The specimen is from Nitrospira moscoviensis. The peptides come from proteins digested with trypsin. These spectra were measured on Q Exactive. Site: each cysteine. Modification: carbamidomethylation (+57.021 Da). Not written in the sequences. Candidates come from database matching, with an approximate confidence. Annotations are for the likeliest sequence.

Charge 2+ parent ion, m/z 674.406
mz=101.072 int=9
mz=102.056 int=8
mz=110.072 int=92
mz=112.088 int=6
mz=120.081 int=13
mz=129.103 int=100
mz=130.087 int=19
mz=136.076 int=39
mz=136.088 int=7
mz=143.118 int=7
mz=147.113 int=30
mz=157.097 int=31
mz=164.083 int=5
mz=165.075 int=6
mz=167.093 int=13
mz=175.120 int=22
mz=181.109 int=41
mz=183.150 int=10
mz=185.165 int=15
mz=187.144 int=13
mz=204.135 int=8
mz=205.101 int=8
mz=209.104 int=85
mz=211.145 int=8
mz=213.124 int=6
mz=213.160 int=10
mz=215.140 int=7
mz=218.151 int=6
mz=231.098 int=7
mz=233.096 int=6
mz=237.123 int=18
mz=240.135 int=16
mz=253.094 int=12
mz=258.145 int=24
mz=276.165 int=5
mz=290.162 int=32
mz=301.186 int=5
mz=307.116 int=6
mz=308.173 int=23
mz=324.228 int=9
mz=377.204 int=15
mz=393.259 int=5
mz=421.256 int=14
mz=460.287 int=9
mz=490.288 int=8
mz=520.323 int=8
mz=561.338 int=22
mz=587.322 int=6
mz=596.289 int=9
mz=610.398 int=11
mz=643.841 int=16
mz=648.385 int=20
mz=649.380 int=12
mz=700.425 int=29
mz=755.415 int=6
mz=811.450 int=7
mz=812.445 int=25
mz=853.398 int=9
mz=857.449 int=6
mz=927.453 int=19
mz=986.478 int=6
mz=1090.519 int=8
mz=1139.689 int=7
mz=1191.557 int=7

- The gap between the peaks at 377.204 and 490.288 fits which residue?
  The separation is 113.084, consistent with leucine or isoleucine (L/I) at residue mass 113.084.

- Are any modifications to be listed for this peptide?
  No, none.

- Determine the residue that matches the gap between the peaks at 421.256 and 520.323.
  Delta = 99.067; match: valine (V) (residue mass 99.068).

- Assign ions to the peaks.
  147.113 [y1], 377.204 [y3], 490.288 [y4], 700.425 [y6], 209.104 [b2], 308.173 [b3], 421.256 [b4], 520.323 [b5], 648.385 [b6], 129.103 [y1-H2O], 130.087 [y1-NH3], 258.145 [y2-H2O], 290.162 [b3-H2O], 181.109 [a2], 393.259 [a4], 183.150 [int(PL-CO)], 185.165 [int(VL-CO)], 187.144 [int(LT-CO)], 211.145 [int(PL)], 213.160 [int(VL)], 215.140 [int(LT)], 231.098 [int(TE)], 324.228 [int(PLL)], 101.072 [immonium Q], 102.056 [immonium E], 110.072 [immonium H]

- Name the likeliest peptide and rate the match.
  * HAVLVQPLLTEK - 0.99